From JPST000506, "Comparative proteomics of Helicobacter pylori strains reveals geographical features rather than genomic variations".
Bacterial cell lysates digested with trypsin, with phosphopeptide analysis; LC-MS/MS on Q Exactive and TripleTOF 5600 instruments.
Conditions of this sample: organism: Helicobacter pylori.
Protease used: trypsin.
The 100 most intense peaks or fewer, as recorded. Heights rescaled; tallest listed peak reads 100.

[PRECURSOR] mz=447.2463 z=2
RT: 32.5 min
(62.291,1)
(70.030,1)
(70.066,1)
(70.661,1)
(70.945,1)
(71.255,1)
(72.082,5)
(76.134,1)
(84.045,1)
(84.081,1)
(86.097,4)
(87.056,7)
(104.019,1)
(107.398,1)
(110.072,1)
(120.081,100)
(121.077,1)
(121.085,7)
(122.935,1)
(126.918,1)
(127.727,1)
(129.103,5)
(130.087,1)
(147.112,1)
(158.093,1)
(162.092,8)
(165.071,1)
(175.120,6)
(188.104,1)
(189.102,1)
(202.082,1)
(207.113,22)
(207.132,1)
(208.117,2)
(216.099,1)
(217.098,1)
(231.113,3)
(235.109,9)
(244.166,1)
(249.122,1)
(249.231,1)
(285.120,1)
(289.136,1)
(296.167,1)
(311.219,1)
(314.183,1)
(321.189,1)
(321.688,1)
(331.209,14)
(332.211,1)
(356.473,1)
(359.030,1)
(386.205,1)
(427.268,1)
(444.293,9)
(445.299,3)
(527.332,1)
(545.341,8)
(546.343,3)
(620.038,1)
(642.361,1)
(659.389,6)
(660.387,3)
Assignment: FSNTLGVR
Posterior probability: 99%
Alternative assignments: none in contention
Theoretical neutral mass: 892.4767 Da
Intensity explained: 84%
Bond coverage: 5 of 7
From protein: Flagellin B (flaB, Q07911)
Location: 234-241
Peak labels: imm F 120.08, a2 207.11, y3 331.21, b2 235.11, y4 444.29, y5 545.34, imm F iso1 121.09, imm N 87.06, y1 175.12, y6 659.39, imm V 72.08, imm L/I 86.10, y6 iso1 660.39, y5 iso1 546.34, y4 iso1 445.30, a2 iso1 208.12, y3-NH3 314.18, y6-H2O²⁺ 321.19, y6-NH3 642.36, y5-H2O 527.33, internal SN 202.08, internal NT 216.10, y4-NH3 427.27, y1-NH3 158.09, internal NT-CO 188.10, b2-H2O 217.10, y3 iso1 332.21, internal NTLG 386.21